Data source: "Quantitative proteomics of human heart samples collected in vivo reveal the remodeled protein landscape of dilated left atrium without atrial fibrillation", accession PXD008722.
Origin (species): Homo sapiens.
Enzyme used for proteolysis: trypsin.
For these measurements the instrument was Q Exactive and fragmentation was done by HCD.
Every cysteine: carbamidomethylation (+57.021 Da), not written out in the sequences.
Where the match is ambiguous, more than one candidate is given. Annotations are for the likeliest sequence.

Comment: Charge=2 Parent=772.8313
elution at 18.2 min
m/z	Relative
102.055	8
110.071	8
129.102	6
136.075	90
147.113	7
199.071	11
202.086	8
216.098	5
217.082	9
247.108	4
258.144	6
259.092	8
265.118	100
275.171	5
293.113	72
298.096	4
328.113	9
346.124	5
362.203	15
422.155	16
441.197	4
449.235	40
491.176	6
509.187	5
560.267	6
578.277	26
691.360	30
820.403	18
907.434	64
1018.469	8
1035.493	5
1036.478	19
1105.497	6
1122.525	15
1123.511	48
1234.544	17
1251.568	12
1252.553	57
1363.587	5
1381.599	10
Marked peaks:
  102.055 E immonium
  129.102 y1-H2O
  136.075 Y immonium
  147.113 y1
  199.071 int ES-H2O
  216.098 int SQ
  217.082 int ES
  258.144 y2-NH3
  259.092 int EE
  265.118 a2
  275.171 y2
  293.113 b2
  328.113 int EES-H2O
  346.124 int EES
  362.203 y3
  422.155 b3
  449.235 y4
  491.176 b4-H2O
  509.187 b4
  560.267 y5-H2O
  578.277 y5
  691.360 y6
  820.403 y7
  907.434 y8
  1018.469 y9-H2O
  1036.478 y9
  1105.497 y10-H2O
  1123.511 y10
  1234.544 y11-H2O
  1252.553 y11
  1363.587 y12-H2O
  1381.599 y12
Peptide call: YEESQ[Deamidated]SELESSQK
Reliability: 0.99
Close rivals: none
PTMs: deamidation on Q5 | Formula: C63H97N15O30 | Monoisotopic mass: 1543.6526 Da | Precursor error: -2.9 ppm | Intensity explained: 92% | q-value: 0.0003 | Residues whose order the peaks leave open: none